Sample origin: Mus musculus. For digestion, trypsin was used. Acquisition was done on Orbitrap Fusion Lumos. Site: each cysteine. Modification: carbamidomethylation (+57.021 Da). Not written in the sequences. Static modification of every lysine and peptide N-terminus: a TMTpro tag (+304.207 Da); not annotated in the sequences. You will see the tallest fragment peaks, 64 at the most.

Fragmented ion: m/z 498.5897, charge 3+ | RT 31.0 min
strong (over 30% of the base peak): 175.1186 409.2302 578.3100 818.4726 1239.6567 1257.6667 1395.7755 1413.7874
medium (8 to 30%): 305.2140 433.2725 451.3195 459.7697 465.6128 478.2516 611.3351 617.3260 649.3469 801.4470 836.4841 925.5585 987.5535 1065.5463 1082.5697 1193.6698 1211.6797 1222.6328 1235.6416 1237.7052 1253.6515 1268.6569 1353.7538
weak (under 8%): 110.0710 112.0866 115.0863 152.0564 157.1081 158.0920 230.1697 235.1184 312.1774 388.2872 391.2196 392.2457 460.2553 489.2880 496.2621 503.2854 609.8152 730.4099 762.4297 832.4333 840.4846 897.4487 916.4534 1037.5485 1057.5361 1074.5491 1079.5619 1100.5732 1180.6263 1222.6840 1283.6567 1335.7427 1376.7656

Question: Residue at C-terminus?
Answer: R, that is, arginine.

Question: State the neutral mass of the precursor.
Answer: Evaluating 3 × (m/z − 1.00728) gives 1492.747 Da.

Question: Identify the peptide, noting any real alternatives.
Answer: SADALRS(+79.97)PHR
How sure: 0.99

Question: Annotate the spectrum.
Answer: y1+ at 175.1186, y2+ at 312.1774, y3+ at 409.2302, y7+ at 916.4534, b1+ at 392.2457, b3+ at 578.3100, b4+ at 649.3469, b5+ at 762.4297, b6++ at 459.7697, y1-H2O+ at 157.1081, y1-NH3+ at 158.0920, y3-H2O+ at 391.2196, y4-H3PO4+ at 478.2516, y7-H3PO4+ at 818.4726, b7-H3PO4+ at 987.5535, b9-H3PO4++ at 611.3351, immonium H at 110.0710, immonium R-NH3 at 112.0866, cleaved tag at 305.2140

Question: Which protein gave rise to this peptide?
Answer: DNA repair protein REV1 (Rev1, Q920Q2), residues 285 to 294.

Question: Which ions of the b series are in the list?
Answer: b1, b3, b4, b5 and b6.

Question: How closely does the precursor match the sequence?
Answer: A theoretical m/z of 498.5897 puts the error at 0.0 ppm.

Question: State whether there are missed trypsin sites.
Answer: 1 in total, after R6.